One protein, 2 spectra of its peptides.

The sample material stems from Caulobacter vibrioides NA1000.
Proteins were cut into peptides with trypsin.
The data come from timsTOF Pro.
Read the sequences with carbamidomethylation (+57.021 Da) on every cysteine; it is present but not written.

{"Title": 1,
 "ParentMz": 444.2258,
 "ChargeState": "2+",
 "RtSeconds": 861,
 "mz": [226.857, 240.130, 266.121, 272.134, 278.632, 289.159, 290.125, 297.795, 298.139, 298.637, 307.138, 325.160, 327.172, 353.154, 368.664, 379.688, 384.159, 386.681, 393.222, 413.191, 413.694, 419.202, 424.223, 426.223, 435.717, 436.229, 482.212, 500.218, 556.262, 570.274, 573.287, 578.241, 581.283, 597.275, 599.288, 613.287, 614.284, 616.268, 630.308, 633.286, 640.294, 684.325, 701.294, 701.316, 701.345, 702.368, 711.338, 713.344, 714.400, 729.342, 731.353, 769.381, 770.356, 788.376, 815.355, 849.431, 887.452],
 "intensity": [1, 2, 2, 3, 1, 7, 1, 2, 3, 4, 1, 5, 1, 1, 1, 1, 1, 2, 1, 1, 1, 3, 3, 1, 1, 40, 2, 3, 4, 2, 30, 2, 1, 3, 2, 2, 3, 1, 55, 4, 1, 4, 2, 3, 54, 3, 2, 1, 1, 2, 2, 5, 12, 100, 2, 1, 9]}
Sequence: VSAGHFNR
Confidence in the match: very strong, 99%
Marked peaks: {"788.376": "y7", "630.308": "y5", "701.345": "y6", "436.229": "y3", "573.287": "y4", "289.159": "y2", "556.262": "y4-NH3", "684.325": "y6-NH3", "272.134": "y2-NH3", "419.202": "y3-NH3", "599.288": "b6", "613.287": "y5-NH3", "240.130": "b3-H2O", "266.121": "int. AGH", "278.632": "y4-NH3++", "435.717": "precursor-NH3++", "581.283": "b6-H2O", "413.191": "int. AGHF", "353.154": "int. SAGH"}

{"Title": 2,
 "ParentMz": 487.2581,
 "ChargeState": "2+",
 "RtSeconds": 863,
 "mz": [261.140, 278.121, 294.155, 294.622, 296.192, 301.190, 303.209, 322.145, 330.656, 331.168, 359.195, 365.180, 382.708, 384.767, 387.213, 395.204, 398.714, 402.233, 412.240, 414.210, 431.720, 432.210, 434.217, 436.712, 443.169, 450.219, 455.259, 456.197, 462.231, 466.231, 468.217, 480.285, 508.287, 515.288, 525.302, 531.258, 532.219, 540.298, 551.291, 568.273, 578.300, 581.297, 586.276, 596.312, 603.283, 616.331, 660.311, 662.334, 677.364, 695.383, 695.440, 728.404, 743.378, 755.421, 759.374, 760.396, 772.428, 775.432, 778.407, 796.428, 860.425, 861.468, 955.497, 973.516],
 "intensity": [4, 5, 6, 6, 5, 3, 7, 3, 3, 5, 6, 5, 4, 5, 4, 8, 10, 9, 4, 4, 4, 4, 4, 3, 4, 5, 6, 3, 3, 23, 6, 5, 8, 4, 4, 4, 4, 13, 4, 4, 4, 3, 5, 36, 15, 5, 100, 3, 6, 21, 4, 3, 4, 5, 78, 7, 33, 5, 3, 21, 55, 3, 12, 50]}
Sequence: LTVGHTM[Oxidation]AK
Confidence in the match: very strong, 99%
Marked peaks: {"660.311": "y6", "759.374": "y7", "860.425": "y8", "596.312": "y6-CH4SO", "466.231": "y4", "695.383": "y7-CH4SO", "796.428": "y8-CH4SO", "603.283": "y5", "402.233": "y4-CH4SO", "508.287": "b5", "395.204": "int. TVGH", "294.155": "int. VGH", "455.259": "precursor-CH4SO++", "365.180": "y3", "586.276": "y5-NH3", "296.192": "b3-H2O", "443.169": "int. GHTM[Oxidation]", "414.210": "b8++", "330.656": "y6++", "322.145": "y6-NH3++"}

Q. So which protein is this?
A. Multicopper oxidase PcoA (CCNA_01015, A0A0H3C598).

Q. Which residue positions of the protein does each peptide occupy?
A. LTVGHTMAK (46-54), VSAGHFNR (191-198).

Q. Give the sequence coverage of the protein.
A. In residues: 17 of 561, or 3%.